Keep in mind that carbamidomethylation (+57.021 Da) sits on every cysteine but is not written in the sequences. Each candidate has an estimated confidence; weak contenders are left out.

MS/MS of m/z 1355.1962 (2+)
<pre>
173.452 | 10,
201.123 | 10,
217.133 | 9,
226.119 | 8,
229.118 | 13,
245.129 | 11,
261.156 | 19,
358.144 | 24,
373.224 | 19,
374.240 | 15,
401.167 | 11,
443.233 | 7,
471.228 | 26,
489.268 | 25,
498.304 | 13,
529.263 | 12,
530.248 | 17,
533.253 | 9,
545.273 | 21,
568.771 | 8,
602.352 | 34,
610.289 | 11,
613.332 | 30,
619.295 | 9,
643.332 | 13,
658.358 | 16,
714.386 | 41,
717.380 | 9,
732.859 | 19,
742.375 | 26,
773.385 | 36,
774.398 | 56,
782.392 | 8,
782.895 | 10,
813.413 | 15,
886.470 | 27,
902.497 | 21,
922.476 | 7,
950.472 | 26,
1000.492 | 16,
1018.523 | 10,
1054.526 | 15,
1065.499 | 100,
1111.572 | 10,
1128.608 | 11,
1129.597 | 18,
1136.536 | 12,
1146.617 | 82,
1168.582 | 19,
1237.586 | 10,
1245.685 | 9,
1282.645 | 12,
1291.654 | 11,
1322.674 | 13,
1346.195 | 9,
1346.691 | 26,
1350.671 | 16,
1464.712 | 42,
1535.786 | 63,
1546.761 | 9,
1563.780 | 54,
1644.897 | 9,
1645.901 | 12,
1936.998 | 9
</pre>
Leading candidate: DIIRDEAHDATLNVPFKGDIDLNK (prob. 0.99)
Calculated mass: 2708.3770 Da; Explained intensity: 78%; Protein: Tyrosine phenol-lyase (tpl, Q8RHM6); Position in protein: 142-165; Measured neutral mass: 2708.378 Da; Stretches of unproven order: D1-I2, I3-R4, P15-F16, N23-K24
Peak annotations:
m/z 1065.499: b9
m/z 1146.617: y10
m/z 1535.786: a14
m/z 774.398: y7
m/z 1563.780: b14
m/z 1464.712: b13
m/z 773.385: b14-H2O++
m/z 602.352: y5
m/z 613.332: b5
m/z 950.472: b8
m/z 1346.691: precursor-NH3++
m/z 742.375: b6
m/z 489.268: y4
m/z 545.273: int(PFKGD)
m/z 902.497: y8
m/z 373.224: int(PFK)
m/z 261.156: y2
m/z 732.859: b13++
m/z 1168.582: b21++
m/z 1129.597: y10-NH3
m/z 1350.671: b12
m/z 658.358: int(PFKGDI)
m/z 813.413: b7
m/z 374.240: y3
m/z 1054.526: b19++
m/z 1322.674: a12
m/z 229.118: b2
m/z 498.304: b4
m/z 1645.901: y15 13C
m/z 1136.536: b10
m/z 245.129: int(PF)
m/z 1128.608: y10-H2O
m/z 401.167: int(GDID)
m/z 782.895: b14++ 13C
m/z 201.123: a2
m/z 1237.586: b11
m/z 217.133: int(PF-CO)
m/z 1644.897: y15
m/z 1346.195: precursor-H2O++
m/z 1546.761: b14-NH3
m/z 717.380: y6
m/z 1245.685: y11
m/z 782.392: b14++
m/z 922.476: a8

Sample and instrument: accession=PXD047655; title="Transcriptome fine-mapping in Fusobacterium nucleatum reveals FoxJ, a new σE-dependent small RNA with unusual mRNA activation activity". Sample: Fusobacterium nucleatum subsp. nucleatum ATCC 23726. Sample conditions: strain: ATCC 23726; material: cells; genome: NZ_CP028109.1. Digestion: trypsin. Which instrument and fragmentation? Orbitrap Fusion and HCD.